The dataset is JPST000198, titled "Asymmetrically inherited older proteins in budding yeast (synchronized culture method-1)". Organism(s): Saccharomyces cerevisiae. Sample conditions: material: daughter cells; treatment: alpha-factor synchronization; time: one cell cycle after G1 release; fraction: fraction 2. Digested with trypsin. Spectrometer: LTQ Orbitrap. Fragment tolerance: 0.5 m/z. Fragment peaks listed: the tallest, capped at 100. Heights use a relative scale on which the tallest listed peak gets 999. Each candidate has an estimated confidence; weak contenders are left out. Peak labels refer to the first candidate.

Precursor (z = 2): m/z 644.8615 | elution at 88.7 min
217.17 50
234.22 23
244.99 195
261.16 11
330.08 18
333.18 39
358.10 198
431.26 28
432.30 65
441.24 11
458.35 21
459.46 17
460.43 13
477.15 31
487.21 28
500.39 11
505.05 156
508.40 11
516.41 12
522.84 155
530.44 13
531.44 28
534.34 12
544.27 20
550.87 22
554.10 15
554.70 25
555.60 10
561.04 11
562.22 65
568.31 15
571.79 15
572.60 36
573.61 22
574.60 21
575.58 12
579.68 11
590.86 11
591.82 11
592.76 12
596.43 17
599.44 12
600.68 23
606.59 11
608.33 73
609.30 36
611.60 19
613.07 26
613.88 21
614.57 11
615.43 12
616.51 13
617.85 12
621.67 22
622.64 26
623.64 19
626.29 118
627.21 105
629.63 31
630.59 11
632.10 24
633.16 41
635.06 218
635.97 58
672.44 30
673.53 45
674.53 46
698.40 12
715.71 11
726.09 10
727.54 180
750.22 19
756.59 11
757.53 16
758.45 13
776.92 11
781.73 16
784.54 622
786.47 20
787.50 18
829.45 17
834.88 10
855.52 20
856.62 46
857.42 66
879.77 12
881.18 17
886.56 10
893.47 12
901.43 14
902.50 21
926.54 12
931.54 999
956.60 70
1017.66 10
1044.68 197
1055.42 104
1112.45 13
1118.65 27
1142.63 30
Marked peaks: 931.54 = y9, 784.54 = y8, 358.10 = b3, 1044.68 = y10, 244.99 = b2, 727.54 = y7, 505.05 = b4, 522.84 = y10^2+, 1055.42 = b10, 956.60 = b9, 857.42 = b8, 562.22 = b5, 432.30 = y4, 333.18 = y3, 477.15 = a4, 1142.63 = b11, 487.21 = b4-H2O, 531.44 = y5, 234.22 = y2
Peptide candidates:
* DEIFGPVVVVSK (prob. 0.99)
PTMs: none; Chemical formula: C60H97N13O18; Theoretical neutral mass: 1287.7075 Da; Mass error: +0.8 ppm; Intensity explained: 62%; Bonds covered: 9 of 11; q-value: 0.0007; Observed mass: 1287.708 Da